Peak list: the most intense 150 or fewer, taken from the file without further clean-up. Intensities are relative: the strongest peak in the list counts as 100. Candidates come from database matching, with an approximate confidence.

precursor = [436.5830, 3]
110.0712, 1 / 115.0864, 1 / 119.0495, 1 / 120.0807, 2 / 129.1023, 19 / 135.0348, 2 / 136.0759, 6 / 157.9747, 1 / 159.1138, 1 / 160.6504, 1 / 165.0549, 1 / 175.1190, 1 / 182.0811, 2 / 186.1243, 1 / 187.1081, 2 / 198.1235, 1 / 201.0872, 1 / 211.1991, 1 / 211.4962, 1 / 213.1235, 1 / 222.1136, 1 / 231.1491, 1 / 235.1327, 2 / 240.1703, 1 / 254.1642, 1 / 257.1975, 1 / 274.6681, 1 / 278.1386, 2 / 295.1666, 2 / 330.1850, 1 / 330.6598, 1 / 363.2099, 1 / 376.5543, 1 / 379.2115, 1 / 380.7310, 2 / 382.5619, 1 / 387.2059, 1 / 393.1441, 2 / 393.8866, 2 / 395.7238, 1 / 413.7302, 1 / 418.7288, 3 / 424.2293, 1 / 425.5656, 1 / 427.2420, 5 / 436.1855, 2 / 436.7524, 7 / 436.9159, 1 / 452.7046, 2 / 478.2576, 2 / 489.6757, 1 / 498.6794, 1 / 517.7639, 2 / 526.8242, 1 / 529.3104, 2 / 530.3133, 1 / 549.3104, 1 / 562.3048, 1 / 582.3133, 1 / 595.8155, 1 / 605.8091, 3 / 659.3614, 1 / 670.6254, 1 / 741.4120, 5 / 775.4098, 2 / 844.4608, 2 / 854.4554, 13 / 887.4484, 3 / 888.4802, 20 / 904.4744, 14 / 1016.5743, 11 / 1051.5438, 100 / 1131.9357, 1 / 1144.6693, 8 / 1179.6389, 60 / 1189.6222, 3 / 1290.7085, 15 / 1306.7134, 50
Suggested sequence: KKFGGPGARARY
How sure: near certain, 99%
Mods: none; Elemental formula: C59H94N20O14; Monoisotopic mass: 1306.7258 Da; Precursor error: +1.0 ppm; Bonds covered: 6 of 11; Protein: Small ribosomal subunit protein uS9 (RPS16, P62249); Position in protein: 130-141; Species: Homo sapiens; Observed mass: 1306.727 Da
What each peak is: Imm-F at 120.0807, b2 2+ at 129.1023, Imm-Y at 136.0759, y1 at 182.0811, b4 2+ at 231.1491, b2-NH3 at 240.1703, b2 at 257.1975, b8-H2O 2+ at 363.2099, y7-NH3 2+ at 387.2059, y11 3+ at 393.8866, y7 2+ at 395.7238, y8 2+ at 424.2293, y10-NH3 2+ at 517.7639, y9-NH3 at 887.4484, y9 at 904.4744, y10 at 1051.5438, y11 at 1179.6389

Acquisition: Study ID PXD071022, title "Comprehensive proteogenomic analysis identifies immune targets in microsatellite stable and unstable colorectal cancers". Taxon: Homo sapiens. The sample: material: primary tumor tissue (colon); clinical group: colorectal adenocarcinoma; extract: HLA class I peptides (W6/32 immunoprecipitation). Sample preparation did not include digestion with a protease. Mass spectrometer: Orbitrap Ascend.